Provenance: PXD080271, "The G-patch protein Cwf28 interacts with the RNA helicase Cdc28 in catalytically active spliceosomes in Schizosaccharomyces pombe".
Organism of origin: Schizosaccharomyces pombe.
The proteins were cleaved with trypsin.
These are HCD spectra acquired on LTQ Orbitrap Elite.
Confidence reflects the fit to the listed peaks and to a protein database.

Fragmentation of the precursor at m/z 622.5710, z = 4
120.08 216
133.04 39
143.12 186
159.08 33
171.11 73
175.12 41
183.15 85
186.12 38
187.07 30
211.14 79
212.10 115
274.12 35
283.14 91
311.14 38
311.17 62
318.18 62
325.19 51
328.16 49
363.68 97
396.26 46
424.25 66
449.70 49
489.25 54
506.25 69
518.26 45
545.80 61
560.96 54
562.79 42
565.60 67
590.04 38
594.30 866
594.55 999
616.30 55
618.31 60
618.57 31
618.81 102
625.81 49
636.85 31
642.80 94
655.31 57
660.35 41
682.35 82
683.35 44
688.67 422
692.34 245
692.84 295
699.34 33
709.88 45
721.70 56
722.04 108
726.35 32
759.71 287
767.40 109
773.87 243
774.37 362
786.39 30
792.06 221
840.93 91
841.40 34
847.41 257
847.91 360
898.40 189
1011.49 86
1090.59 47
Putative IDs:
1) LPNVPRPNMAIC[Carbamidomethyl]ILGDAHDLDR, 99%
Calculated monoisotopic mass: 2486.2522 Da
Error: +1.1 ppm
Intensity explained: 56%
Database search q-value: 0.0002
Neutral mass: 2486.255 Da
Interpreted peaks: 175.12 (y1+) | 518.26 (y4+) | 655.31 (y5+) | 328.16 (y5++) | 726.35 (y6+) | 363.68 (y6++) | 898.40 (y8+) | 449.70 (y8++) | 1011.49 (y9+) | 506.25 (y9++) | 562.79 (y10++) | 642.80 (y11++) | 699.34 (y12++) | 688.67 (y18+++) | 721.70 (y19+++) | 759.71 (y20+++) | 792.06 (y21+++) | 594.30 (y21++++) | 211.14 (b2+) | 325.19 (b3+) | 424.25 (b4+) | 1090.59 (b10+) | 545.80 (b10++) | 682.35 (b12++) | 183.15 (a2+) | 396.26 (a4+) | 618.31 (prec-NH3++++) | 311.17 (PNV internal) | 133.04 (imm. C(cam)) | 594.55 (y21++++ isotope) | 618.57 (prec-NH3++++ isotope) | 722.04 (y19+++ isotope)